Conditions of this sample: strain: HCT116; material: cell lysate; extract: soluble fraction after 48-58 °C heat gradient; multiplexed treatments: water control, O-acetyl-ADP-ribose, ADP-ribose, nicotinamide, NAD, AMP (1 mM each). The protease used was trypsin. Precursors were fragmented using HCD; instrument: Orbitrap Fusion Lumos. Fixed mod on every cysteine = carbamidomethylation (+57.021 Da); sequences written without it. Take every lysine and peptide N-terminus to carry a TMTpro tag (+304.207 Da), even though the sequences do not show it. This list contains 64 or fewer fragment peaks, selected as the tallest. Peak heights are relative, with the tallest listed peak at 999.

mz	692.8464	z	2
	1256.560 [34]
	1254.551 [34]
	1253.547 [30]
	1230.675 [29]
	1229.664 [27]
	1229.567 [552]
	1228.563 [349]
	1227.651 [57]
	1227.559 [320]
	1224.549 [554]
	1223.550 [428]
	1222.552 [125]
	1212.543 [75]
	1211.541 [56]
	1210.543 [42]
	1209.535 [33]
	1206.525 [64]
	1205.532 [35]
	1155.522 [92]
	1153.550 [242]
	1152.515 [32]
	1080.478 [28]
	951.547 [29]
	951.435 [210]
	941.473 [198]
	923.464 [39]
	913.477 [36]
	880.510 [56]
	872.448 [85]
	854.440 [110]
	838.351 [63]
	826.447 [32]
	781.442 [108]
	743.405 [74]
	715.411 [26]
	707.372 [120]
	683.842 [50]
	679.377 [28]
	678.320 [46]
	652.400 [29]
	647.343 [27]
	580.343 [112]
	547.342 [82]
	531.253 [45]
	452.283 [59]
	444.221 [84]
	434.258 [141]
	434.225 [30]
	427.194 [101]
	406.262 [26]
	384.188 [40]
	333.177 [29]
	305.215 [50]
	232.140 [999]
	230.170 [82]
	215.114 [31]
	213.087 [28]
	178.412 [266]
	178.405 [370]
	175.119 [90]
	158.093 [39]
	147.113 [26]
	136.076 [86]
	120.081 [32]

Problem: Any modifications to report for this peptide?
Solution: The answer is no.

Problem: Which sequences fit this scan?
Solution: {"ELCFSPDGR": "confident"}

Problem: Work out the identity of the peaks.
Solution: 120.081 = imm F; 158.093 = y1-NH3; 175.119 = y1; 215.114 = y2-NH3; 232.140 = y2; 305.215 = whole tag; 406.262 = a1; 427.194 = y4-NH3; 434.258 = b1; 444.221 = y4; 531.253 = y5; 547.342 = b2; 678.320 = y6; 679.377 = a3; 683.842 = parent-H2O++; 707.372 = b3; 826.447 = a4; 838.351 = y7; 854.440 = b4; 913.477 = a5; 923.464 = b5-H2O; 941.473 = b5; 951.435 = y8; 1153.550 = b7

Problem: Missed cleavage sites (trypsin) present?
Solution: No missed cleavages.